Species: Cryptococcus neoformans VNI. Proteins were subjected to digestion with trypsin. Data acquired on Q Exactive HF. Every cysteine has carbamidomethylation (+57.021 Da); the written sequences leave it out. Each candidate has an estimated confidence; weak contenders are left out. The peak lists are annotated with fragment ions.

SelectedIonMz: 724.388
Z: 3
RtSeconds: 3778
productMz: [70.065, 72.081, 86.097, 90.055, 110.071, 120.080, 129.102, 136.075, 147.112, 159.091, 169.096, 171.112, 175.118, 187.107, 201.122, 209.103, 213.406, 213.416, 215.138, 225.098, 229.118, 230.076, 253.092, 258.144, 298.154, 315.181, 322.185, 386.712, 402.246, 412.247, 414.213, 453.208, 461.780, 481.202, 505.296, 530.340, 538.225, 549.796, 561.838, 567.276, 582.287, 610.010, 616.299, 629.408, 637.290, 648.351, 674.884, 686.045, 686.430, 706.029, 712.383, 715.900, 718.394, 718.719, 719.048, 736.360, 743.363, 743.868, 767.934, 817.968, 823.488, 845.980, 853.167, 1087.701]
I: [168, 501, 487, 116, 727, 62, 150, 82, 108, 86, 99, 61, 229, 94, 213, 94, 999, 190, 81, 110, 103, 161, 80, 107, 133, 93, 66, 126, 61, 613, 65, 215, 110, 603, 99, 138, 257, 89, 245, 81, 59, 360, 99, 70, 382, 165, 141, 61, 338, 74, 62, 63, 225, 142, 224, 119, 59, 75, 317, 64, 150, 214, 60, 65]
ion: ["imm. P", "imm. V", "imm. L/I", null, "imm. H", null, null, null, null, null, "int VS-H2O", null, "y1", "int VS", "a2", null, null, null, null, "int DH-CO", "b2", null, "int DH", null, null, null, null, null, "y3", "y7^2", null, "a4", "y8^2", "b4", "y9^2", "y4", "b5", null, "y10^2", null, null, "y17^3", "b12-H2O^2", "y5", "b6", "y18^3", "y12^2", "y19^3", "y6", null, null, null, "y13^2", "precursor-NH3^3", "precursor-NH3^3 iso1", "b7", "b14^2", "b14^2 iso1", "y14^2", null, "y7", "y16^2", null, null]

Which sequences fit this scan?
DIDHGVVSPELSVHGVKNLR
Reliability: high
Other possibilities: none close